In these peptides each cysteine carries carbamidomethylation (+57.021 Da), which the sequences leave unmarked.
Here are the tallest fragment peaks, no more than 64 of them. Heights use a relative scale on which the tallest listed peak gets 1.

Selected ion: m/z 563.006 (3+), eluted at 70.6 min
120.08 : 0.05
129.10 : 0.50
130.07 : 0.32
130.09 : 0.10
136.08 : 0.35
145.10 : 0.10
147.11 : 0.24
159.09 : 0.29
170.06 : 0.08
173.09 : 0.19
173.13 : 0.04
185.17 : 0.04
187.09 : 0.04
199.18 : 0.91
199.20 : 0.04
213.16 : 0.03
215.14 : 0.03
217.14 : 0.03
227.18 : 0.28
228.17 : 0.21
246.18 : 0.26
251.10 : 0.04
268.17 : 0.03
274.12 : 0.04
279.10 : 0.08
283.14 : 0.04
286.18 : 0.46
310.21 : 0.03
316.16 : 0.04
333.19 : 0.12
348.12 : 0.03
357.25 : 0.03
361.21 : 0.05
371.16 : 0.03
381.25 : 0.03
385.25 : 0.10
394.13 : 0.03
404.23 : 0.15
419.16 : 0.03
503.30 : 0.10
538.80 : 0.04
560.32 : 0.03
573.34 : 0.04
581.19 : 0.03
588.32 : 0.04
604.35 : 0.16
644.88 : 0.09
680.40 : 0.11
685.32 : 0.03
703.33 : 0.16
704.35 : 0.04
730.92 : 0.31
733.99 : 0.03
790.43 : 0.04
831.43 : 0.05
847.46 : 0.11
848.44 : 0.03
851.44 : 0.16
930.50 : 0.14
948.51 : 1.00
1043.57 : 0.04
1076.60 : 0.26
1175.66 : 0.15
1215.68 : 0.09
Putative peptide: LITAIVKPFTLEDVK
Certainty: very high, 99%
Molecular formula: C80H135N17O22
Calculated monoisotopic mass: 1685.9968 Da
Intensity explained: 69%
Bond coverage: 10 of 14
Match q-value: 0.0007
Order not fixed by the main ion series: F9-E12
Assignments:
m/z 147.11: y1
m/z 246.18: y2
m/z 361.21: y3
m/z 851.44: y7
m/z 948.51: y8
m/z 1076.60: y9
m/z 538.80: y9^2+
m/z 1175.66: y10
m/z 644.88: y11^2+
m/z 680.40: y12^2+
m/z 730.92: y13^2+
m/z 227.18: b2
m/z 129.10: y1-H2O
m/z 130.09: y1-NH3
m/z 228.17: y2-H2O
m/z 930.50: y8-H2O
m/z 310.21: b3-H2O
m/z 381.25: b4-H2O
m/z 199.18: a2
m/z 145.10: int TA-CO
m/z 173.09: int TA
m/z 185.17: int IV-CO
m/z 213.16: int IV
m/z 215.14: int IT
m/z 268.17: int ITA-H2O
m/z 286.18: int ITA
m/z 385.25: int TAIV
m/z 703.33: int PFTLED
m/z 120.08: F immonium

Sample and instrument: Peptides were produced with trypsin as the protease. Instrument used: Q Exactive. Fragmentation used: HCD.